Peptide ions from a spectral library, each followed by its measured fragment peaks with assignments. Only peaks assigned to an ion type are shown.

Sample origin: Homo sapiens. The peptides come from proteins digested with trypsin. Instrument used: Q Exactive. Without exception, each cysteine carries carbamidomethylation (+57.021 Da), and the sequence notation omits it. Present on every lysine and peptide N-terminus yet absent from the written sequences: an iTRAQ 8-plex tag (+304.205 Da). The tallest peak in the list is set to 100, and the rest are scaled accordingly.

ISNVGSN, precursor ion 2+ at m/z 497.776
<peaks>
picco 133.061 int. 100 "y1"
picco 202.083 int. 13 "y2-H2O"
picco 203.066 int. 28 "y2-NH3"
picco 220.094 int. 22 "y2"
picco 305.209 int. 28 "intact tag"
picco 390.299 int. 17 "a1"
picco 418.294 int. 58 "b1"
picco 487.319 int. 7 "b2-H2O"
picco 505.327 int. 8 "b2"
picco 601.360 int. 15 "b3-H2O"
picco 619.370 int. 89 "b3"
picco 690.443 int. 17 "a4"
picco 718.443 int. 8 "b4"
picco 775.453 int. 6 "b5"
</peaks>
Assignment confidence: 98%

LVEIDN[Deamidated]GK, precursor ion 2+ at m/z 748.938
<peaks>
picco 305.209 int. 39 "intact tag"
picco 390.299 int. 19 "a1"
picco 418.293 int. 100 "b1"
picco 451.315 int. 42 "y1"
picco 508.337 int. 83 "y2"
picco 517.363 int. 33 "b2"
picco 623.366 int. 28 "y3"
picco 646.405 int. 39 "b3"
picco 738.391 int. 10 "y4"
picco 759.484 int. 8 "b4"
picco 874.518 int. 18 "b5"
picco 980.517 int. 8 "y6"
picco 989.546 int. 14 "b6"
picco 1046.577 int. 8 "b7"
picco 1079.572 int. 8 "y7"
</peaks>
Assignment confidence: 99%